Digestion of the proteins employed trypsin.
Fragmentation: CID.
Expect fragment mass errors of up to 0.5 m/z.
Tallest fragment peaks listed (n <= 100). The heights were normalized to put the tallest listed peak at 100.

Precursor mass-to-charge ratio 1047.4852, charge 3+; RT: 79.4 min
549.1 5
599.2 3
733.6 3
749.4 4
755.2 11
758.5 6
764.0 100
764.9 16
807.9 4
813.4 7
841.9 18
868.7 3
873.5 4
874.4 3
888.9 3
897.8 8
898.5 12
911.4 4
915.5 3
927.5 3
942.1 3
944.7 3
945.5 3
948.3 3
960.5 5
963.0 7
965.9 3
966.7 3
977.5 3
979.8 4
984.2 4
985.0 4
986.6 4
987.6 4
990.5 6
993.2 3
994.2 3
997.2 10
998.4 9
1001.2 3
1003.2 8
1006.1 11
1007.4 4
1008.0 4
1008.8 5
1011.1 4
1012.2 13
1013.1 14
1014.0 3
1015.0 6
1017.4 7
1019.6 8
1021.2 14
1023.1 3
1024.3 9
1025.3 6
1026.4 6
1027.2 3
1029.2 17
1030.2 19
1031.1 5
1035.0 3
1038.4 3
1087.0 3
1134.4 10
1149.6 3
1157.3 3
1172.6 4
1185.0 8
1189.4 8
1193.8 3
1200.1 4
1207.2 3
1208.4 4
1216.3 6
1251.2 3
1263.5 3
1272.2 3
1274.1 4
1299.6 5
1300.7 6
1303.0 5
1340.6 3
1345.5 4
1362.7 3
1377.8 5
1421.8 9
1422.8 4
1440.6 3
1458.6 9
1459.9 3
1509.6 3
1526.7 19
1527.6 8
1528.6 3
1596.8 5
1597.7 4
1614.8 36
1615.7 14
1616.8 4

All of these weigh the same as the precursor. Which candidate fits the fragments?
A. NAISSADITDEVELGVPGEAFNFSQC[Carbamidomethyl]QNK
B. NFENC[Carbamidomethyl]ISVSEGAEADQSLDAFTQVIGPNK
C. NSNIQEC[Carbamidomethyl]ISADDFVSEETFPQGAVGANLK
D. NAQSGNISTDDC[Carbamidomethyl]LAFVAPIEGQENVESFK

Candidate A: NAISSADITDEVELGVPGEAFNFSQC[Carbamidomethyl]QNK.

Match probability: 99%
Annotation:
  549.1 y4
  755.2 b8-NH3
  764.0 y13^2 or y6
  813.4 y14^2
  841.9 y15^2
  873.5 b9
  874.4 b9 M+1
  898.5 y16^2
  911.4 y7
  963.0 y17^2
  1134.4 y20^2
  1172.6 y9
  1185.0 y21^2
  1345.5 b13
  1421.8 y26^2
  1458.6 b14
  1526.7 y13
  1527.6 y13 M+1
  1614.8 b16
  1615.7 b16 M+1